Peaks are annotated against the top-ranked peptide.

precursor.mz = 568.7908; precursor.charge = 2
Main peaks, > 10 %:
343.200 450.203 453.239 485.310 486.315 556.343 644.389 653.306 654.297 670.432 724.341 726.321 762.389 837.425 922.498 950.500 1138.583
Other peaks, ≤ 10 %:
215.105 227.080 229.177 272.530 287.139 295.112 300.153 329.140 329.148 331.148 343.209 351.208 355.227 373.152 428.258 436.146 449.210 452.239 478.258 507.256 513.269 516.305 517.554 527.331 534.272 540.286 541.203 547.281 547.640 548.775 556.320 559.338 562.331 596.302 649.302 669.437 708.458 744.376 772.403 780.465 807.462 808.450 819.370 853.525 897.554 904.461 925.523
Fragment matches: y(4) = 653.306; y(5) = 724.341; y(6) = 837.425; y(7) = 950.500; b(3) = 300.153; y(2)-NH3 = 287.139; y(3)-H2O = 449.210; y(3)-NH3 = 450.203; int(IAWY) = 534.272
Candidates:
  DALIAWYER | 99%
Chemical formula: C53H77N13O15; Theoretical neutral mass: 1135.5662 Da; Error: +0.7 ppm; Share of listed intensity explained: 33%; Bond coverage: 4 of 8; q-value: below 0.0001; From protein: Acetyltransferase (CCNA_00914, A0A0H3C5W8); Protein's organism: Caulobacter vibrioides; Residues the ladder does not order: D1-A2, W6-R9

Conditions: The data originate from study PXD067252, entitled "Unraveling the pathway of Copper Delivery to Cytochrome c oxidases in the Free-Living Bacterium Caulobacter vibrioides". The sample was obtained from Caulobacter vibrioides NA1000. Recorded for this sample: strain: NA1000; material: whole cells. The digestion used trypsin. Analysis was carried out on timsTOF Pro.